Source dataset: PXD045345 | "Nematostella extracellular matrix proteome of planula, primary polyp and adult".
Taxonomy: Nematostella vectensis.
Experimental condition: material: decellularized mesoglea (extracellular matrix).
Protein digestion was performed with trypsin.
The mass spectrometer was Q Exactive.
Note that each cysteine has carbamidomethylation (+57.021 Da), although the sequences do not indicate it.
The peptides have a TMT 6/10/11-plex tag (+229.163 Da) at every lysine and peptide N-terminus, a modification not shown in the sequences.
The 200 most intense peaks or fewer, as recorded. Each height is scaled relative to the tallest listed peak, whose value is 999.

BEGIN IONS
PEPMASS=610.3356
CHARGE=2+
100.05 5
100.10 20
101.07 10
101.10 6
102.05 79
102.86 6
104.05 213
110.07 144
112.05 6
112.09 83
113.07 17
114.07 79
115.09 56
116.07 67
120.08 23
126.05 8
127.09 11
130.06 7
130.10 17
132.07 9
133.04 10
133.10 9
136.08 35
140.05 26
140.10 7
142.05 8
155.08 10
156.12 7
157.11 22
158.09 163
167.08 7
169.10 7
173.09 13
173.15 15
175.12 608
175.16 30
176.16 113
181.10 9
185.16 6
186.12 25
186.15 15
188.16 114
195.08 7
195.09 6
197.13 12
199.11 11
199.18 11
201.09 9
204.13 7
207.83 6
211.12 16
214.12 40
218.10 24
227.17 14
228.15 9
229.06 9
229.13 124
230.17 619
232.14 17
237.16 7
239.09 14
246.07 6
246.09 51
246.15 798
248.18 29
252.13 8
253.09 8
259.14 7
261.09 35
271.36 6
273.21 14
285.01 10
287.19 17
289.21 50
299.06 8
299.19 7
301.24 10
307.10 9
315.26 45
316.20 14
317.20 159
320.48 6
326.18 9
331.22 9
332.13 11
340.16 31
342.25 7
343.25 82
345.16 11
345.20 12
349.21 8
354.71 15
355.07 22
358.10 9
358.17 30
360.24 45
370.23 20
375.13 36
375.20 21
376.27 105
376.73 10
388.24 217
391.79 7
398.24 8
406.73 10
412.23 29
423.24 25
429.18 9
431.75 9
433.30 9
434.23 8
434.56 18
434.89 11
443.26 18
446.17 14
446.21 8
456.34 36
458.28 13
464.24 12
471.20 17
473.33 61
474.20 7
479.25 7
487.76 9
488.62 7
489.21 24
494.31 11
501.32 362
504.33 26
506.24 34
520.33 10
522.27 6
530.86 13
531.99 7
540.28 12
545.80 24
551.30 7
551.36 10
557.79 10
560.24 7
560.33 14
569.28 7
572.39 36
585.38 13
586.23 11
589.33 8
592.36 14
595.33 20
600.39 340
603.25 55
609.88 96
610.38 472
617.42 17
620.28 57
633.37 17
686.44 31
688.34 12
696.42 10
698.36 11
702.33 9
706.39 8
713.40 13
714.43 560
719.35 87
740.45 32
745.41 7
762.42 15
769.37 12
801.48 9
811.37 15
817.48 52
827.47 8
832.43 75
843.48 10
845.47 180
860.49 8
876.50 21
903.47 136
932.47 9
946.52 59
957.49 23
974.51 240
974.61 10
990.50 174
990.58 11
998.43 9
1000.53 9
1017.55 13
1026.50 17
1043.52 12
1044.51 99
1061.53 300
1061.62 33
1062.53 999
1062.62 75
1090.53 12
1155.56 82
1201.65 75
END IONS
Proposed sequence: SALVNMEAR 0.99
Modifications: only the fixed ones
Precursor mass error: -2.2 ppm
Explained intensity: 56%
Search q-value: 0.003
Protein match: Nicalin (NEMVEDRAFT_v1g191831, A7SNU3)
Residues: 61-69
Precursor neutral mass: 1218.657 Da
Peaks accounted for:
y2 246.15
intact tag 230.17
y1 175.12
b5 714.43
b3 501.32
b4 600.39
b7 974.51
b2 388.24
Imm-M 104.05
b6 845.47
y1-NH3 158.09
b1 317.20
y8 903.47
y2-NH3 229.13
y6 719.35
Imm-R-NH3 112.09
Imm-E 102.05
y7 832.43
a3 473.33
a7 946.52
y5 620.28
y5-NH3 603.25
a6 817.48
internal NM 246.09
a1 289.21
a2 360.24
internal VN 214.12
internal NME 375.13
a4 572.39
internal ME 261.09
y4 506.24
a5 686.44
y3-NH3 358.17
internal VN-CO 186.12
y4-NH3 489.21
internal NM-CO 218.10
b7-NH3 957.49
y1-H2O 157.11
y3 375.20
b2-H2O 370.23
internal NMEA 446.17
internal EA-CO 173.09
internal MEA 332.13
internal VNM 345.16
b5-H2O 696.42
y6-NH3 702.33
y2-H2O 228.15
internal EA 201.09
b6-H2O 827.47
internal ALVN 398.24
internal VNME 474.20